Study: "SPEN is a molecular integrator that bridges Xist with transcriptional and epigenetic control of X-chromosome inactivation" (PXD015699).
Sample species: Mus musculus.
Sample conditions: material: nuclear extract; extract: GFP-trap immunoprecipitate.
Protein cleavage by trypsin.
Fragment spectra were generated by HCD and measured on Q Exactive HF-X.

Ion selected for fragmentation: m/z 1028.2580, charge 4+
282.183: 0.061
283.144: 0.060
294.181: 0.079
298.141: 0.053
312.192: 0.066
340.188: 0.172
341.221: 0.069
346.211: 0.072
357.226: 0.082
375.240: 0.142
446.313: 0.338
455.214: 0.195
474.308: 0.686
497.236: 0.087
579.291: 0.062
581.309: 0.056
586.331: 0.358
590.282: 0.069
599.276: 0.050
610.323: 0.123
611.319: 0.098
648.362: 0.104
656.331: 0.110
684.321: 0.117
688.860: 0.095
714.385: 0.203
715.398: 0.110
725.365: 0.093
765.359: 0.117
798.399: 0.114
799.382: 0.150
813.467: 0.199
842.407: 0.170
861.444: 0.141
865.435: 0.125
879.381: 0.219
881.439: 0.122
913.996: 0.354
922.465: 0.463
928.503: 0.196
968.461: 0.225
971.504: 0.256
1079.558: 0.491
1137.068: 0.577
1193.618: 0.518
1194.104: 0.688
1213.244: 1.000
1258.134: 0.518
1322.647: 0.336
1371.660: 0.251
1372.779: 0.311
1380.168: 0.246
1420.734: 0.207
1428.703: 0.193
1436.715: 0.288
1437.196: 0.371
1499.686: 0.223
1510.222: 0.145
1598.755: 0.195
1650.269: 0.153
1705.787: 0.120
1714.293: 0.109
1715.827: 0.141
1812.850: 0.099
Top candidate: KVFVPIEDYFNNEELDSEDSKLRFETYSLLWQR
Reliability: 90%
Molecular formula: C188H277N45O59; Calculated mass: 4109.0058 Da; Mass error: -0.7 ppm; Intensity explained: 43%; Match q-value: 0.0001; Species: Mus musculus
Matched peaks: 474.308 [b4] | 1137.068 [y18(2+)] | 1258.134 [y20(2+)] | 1193.618 [y19(2+)] | 1079.558 [y17(2+)] | 913.996 [y14(2+)] | 446.313 [a4] | 1322.647 [y21(2+)] | 1436.715 [y23(2+)] | 971.504 [y15(2+)] | 968.461 [b16-17(2+)] | 928.503 [b8] | 455.214 [int(PIED)] | 340.188 [int(PIE)] | 1510.222 [y24(2+)] | 375.240 [b3] | 798.399 [b13(2+)] | 611.319 [b10-17(2+)] | 725.365 [b12-17(2+)] | 357.226 [b3-18] | 346.211 [int(VFV)]